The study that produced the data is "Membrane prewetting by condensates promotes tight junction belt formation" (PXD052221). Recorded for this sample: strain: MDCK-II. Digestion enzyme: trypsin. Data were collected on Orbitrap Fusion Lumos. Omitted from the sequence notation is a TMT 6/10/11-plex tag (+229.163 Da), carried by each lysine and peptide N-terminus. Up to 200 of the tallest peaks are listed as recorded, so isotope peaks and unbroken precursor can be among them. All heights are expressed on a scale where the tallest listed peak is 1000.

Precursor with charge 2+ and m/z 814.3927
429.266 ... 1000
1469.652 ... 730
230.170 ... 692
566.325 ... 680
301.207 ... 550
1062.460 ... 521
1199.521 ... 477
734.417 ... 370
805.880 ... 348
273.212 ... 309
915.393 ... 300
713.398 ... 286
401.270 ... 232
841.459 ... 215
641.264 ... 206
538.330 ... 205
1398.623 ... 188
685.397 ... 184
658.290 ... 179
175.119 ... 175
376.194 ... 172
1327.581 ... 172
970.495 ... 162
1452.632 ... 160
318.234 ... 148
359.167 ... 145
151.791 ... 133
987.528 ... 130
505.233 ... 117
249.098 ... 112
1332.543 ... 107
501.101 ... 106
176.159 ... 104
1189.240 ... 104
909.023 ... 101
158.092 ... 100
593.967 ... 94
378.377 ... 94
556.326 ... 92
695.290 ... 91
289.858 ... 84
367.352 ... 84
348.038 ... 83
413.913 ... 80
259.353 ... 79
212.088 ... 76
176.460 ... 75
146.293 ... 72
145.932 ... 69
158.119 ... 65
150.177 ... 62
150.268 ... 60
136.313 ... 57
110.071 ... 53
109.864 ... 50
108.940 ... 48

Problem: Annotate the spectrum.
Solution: 175.119 = y(1); 376.194 = y(3); 505.233 = y(4); 658.290 = y(5); 915.393 = y(7); 1062.460 = y(8); 1199.521 = y(9); 1327.581 = y(10); 301.207 = b(1); 429.266 = b(2); 566.325 = b(3); 713.398 = b(4); 841.459 = b(5); 970.495 = b(6); 158.092 = y(1)-NH3; 359.167 = y(3)-NH3; 641.264 = y(5)-NH3; 273.212 = a(1); 401.270 = a(2); 538.330 = a(3); 685.397 = a(4); 805.880 = prec-NH3^2; 110.071 = immonium H; 230.170 = tag ion

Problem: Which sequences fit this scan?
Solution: AQHFQEH(+15.99)ENSR
Certainty: 0.90
Lower-ranked matches: -